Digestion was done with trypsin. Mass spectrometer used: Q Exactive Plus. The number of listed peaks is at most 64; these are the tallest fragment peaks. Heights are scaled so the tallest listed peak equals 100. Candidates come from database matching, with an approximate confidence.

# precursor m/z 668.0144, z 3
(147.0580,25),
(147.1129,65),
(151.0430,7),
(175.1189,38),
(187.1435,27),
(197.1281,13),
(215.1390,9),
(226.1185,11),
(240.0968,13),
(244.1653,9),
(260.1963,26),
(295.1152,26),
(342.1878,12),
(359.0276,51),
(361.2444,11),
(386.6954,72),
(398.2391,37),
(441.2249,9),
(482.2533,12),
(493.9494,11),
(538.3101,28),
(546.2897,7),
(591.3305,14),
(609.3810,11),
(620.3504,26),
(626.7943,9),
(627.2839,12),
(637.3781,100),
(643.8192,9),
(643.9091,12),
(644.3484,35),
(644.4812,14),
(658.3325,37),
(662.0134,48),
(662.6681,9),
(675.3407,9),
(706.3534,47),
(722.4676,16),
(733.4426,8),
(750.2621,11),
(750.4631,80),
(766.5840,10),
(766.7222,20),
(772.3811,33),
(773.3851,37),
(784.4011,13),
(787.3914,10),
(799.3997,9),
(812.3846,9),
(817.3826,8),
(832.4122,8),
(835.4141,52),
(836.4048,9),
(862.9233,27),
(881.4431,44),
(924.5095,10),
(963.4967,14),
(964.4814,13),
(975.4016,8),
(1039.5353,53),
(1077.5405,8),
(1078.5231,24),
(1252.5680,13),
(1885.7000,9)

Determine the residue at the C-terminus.
The residue is lysine (K).

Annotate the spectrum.
147.11: y1, 260.20: y2, 361.24: y3, 591.33: y5, 706.35: y6, 835.41: y7, 963.50: y8, 482.25: y8^2, 1078.52: y9, 1252.57: y10, 626.79: y10^2, 342.19: b3, 538.31: b5, 637.38: b6, 750.46: b7, 924.51: b8, 1039.54: b9, 620.35: b6-NH3, 733.44: b7-NH3, 812.38: b14-H2O^2, 862.92: b15-H2O^2, 609.38: a6, 722.47: a7, 662.01: precursor-H2O^3, 187.14: int(TI-CO), 197.13: int(PV), 215.14: int(TI)

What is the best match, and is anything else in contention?
1. QGRPVVIC[Propionamide]DKEDTETIK (0.90)

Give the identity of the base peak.
Peak at m/z 637.3781, assigned b6: the first 6 residues (QGRPVV), charge 1+.

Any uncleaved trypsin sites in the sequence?
The sequence shows 1: after K10.

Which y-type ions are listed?
y1, y2, y3, y5, y6, y7, y8, y9 and y10.

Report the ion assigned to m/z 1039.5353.
Identity of m/z 1039.5353: b9 - the first 9 residues (QGRPVVICD), charge 1+.